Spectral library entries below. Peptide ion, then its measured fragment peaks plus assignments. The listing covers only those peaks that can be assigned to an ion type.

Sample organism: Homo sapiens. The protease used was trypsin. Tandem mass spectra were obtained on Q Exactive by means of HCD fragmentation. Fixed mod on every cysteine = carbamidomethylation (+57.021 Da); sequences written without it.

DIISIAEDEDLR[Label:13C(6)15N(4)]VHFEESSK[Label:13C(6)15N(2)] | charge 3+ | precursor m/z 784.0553
201.123 / 100 [a2]
229.118 / 54 [b2]
904.919 / 26 [y15++]
120.081 / 23 [imm. F]
1004.981 / 23 [y17++]
857.410 / 18 [b8]
411.224 / 13 [b4-H2O]
961.469 / 13 [y16++]
869.417 / 12 [y14++]
329.189 / 11 [y3]
1062.021 / 11 [y18++ 13C]
137.116 / 10 [y1-H2O]
185.127 / 10 [internal-IA]
625.332 / 9 [y10++]
342.203 / 8 [b3]
201.087 / 8 [internal-AE]
747.366 / 8 [y12++]
1061.514 / 8 [y18++]
871.397 / 7 [y7]
110.071 / 7 [imm. H]
155.127 / 7 [y1]
734.341 / 7 [y6]
429.233 / 6 [b4]
242.156 / 6 [y2]
995.969 / 6 [y17-H2O++]
Reliability: 0.99